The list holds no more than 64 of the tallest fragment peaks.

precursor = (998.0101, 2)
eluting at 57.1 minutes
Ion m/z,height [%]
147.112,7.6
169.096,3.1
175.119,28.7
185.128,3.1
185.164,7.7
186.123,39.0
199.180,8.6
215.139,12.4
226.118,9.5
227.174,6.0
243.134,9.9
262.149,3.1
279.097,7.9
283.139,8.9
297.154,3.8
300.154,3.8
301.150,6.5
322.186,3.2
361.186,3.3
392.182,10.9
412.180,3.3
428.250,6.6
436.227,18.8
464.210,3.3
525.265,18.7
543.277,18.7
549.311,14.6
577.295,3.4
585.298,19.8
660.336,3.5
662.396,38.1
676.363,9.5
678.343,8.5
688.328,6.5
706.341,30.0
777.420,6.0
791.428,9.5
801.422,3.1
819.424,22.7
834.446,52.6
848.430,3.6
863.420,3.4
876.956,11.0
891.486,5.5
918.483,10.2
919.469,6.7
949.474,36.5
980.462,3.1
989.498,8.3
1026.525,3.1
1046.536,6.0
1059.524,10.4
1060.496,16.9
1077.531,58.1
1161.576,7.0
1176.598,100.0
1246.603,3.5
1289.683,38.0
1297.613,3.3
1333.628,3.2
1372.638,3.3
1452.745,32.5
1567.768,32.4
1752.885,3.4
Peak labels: y1 = 175.119, y2 = 322.186, y3 = 436.227, y4 = 549.311, y5 = 662.396, y6 = 777.420, y7 = 834.446, y8 = 949.474, y9 = 1077.531, y10 = 1176.598, y11 = 1289.683, y12 = 1452.745, y13 = 1567.768, y14^2+ = 848.430, y15 = 1752.885, y15^2+ = 876.956, b2 = 243.134, b3 = 300.154, b4 = 428.250, b5 = 543.277, b6 = 706.341, b7 = 819.424, b8 = 918.483, b9 = 1046.536, b10 = 1161.576, b12 = 1333.628, y9-18 = 1059.524, y9-17 = 1060.496, b5-18 = 525.265, b6-18 = 688.328, b7-18 = 801.422, a2 = 215.139, a6 = 678.343, a7 = 791.428, p-17^2+ = 989.498, GK internal = 186.123, II-28 internal = 199.180, II internal = 227.174, DY internal = 279.097, GKD internal = 301.150, DYI internal = 392.182, GKDY internal = 464.210
Rank 1: LEGKDYIVQDGDIINFR (prob. 0.99)
Modified residues: none
Error: -2.6 ppm
Backbone bonds with an ion: 15 of 16
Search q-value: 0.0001
Stretches of unproven order: L1-E2

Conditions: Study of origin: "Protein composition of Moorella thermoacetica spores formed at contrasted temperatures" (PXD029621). The sample was taken from Moorella thermoacetica ATCC 39073. Sample details: strain: ATCC 39073; material: spores; treatment: sporulation at 55 °C; medium: meat liver agar; extract: total spore protein extract. Protease: trypsin. Instrument used: Exactive Plus. Fragmentation used: HCD.